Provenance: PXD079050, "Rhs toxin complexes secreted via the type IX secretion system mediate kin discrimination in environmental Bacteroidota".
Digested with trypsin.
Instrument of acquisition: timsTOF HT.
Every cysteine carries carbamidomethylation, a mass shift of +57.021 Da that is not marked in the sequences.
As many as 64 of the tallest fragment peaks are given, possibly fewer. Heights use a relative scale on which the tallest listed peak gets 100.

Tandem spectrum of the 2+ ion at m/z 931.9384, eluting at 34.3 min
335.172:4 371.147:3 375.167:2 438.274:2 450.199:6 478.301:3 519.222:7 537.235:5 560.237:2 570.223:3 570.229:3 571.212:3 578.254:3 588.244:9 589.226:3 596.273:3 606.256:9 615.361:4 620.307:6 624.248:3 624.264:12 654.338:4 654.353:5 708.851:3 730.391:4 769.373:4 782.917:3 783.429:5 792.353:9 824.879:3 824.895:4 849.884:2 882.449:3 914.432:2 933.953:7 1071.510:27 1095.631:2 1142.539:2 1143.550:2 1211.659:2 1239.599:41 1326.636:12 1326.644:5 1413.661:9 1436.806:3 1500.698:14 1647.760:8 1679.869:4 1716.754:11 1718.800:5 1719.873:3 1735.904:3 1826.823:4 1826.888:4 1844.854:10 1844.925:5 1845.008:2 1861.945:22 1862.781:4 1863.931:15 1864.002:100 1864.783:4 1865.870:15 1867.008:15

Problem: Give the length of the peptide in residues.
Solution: 18 amino acid residues.

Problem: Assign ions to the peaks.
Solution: 478.301 -> y4 | 615.361 -> y5 +H | 730.391 -> y6 +D | 1071.510 -> y9 +PDE | 1142.539 -> y10 +A | 1239.599 -> y11 +P | 620.307 -> y11^2+ | 1326.636 -> y12 +S | 1413.661 -> y13 +S | 1500.698 -> y14 +S | 1647.760 -> y15 +F | 1718.800 -> y16 +A | 450.199 -> b5 | 537.235 -> b6 +S | 624.264 -> b7 +S | 792.353 -> b9 +PA | 1716.754 -> b17 | 519.222 -> b6-18 | 606.256 -> b7-18 | 849.884 -> b17-18^2+ | 596.273 -> a7 | 1143.550 -> y10 13C

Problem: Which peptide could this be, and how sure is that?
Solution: GSAFSSSPAPDEDHFAIK [0.99]

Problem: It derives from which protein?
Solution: T9SS C-terminal target domain-containing protein (D1632_17435, A0A3M7L7U5), residues 318 to 335 (not unique: other genes encoding it, 1).

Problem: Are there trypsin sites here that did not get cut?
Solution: None.

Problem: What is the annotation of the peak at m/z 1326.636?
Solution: m/z 1326.636 is identified as y12, representing the last 12 residues (SPAPDEDHFAIK), charge 1+.